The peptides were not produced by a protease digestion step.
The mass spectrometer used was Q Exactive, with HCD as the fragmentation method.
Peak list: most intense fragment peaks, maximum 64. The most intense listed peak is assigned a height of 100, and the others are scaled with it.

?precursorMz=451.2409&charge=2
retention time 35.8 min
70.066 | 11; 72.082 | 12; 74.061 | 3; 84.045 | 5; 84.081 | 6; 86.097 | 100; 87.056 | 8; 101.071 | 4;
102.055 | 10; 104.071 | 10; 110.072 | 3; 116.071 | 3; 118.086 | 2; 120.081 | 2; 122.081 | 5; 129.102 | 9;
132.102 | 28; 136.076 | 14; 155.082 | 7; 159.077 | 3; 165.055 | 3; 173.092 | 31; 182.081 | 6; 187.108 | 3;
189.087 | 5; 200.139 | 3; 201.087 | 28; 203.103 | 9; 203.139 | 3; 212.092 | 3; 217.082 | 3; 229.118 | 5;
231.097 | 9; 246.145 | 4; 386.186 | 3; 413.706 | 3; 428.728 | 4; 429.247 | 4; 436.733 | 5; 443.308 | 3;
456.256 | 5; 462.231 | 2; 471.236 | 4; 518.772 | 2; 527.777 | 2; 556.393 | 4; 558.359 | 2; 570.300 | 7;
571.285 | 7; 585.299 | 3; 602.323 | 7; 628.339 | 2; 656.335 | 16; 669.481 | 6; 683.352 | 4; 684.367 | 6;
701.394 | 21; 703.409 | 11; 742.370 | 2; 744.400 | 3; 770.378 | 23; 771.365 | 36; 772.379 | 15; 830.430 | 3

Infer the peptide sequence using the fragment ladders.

Precursor at m/z 451.2409 and 2+, hence neutral mass 900.467 Da.

y ladder, read from the C-terminal end, beginning with water plus a proton (19.018):
y1 132.102: +113.084 = L/I
y2 246.145: +114.043 = N
y? 602.323: +356.178 = a gap that this step does not resolve
y? 701.394: +99.071 = V
y? 830.430: +129.036 = E
Remaining mass between the last y ion and MH+: 71.04 = A

For the b series, read from the N-terminus and start from a proton (1.007):
b2 201.087: +200.080 = a gap that could be A + E, or C + P
b4 456.256: +255.169 = a gap that could be R + V
b6 656.335: +200.079 = a gap that could be A + E, or C + P
b7 770.378: +114.043 = N
Last b ion to MH+ minus water: 113.09 = L/I

The complement of y 602.323 lies 156.10 from b 456.256: R

Partial sequence: AEVR[200.079 Da]NL. Read L as L or I.

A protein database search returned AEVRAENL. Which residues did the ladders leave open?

AE weighs 200.080, for the gap of 200.079.
The peptide's calculated mass is 900.466 Da.

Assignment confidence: 0.99
Marked peaks:
72.082: imm(V)
84.045: imm(E-H2O)
86.097: imm(L/I)
87.056: imm(N)
102.055: imm(E)
132.102: y1
173.092: a2
201.087: b2
229.118: y2-NH3
246.145: y2
456.256: b4
585.299: y5-NH3
602.323: y5
628.339: a6
656.335: b6
684.367: y6-NH3
701.394: y6
770.378: b7
830.430: y7